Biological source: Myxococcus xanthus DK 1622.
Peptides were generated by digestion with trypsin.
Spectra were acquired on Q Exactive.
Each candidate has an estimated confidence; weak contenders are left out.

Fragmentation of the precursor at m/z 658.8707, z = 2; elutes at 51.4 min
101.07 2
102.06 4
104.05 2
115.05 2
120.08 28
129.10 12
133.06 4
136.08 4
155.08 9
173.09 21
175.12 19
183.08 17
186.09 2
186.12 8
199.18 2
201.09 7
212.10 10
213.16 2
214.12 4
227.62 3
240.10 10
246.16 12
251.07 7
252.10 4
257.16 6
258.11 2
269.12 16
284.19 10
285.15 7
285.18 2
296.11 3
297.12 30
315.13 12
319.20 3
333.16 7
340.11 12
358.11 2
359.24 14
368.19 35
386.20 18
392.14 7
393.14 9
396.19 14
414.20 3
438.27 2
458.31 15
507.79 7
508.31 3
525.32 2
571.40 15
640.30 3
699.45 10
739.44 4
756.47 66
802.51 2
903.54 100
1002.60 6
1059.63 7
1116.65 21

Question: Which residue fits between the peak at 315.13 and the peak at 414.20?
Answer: The separation is 99.07, consistent with valine (V) at residue mass 99.07.

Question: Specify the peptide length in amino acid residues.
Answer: Its length is 13 residues.

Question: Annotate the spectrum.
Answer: 175.12: y1, 246.16: y2, 359.24: y3, 458.31: y4, 571.40: y5, 699.45: y6, 756.47: y7, 903.54: y8, 1002.60: y9, 1059.63: y10, 1116.65: y11, 201.09: b2, 258.11: b3, 315.13: b4, 414.20: b5, 739.44: y7-NH3, 183.08: b2-H2O, 240.10: b3-H2O, 297.12: b4-H2O, 396.19: b5-H2O, 102.06: a1, 173.09: a2, 386.20: a5, 115.05: internal-GG, 186.09: internal-GQ, 213.16: internal-LV, 214.12: internal-GGV, 285.15: internal-AGGV, 333.16: internal-FGQ, 101.07: imm Q, 120.08: imm F

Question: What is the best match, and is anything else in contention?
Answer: EAGGVFGQLVLAR (0.99)

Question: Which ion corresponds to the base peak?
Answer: You are looking at y8 at m/z 903.54, which corresponds to the last 8 residues (FGQLVLAR), charge 1+.

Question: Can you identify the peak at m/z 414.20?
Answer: m/z 414.20 represents b5, namely the first 5 residues (EAGGV), charge 1+.

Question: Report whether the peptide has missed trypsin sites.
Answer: Missed cleavages: none.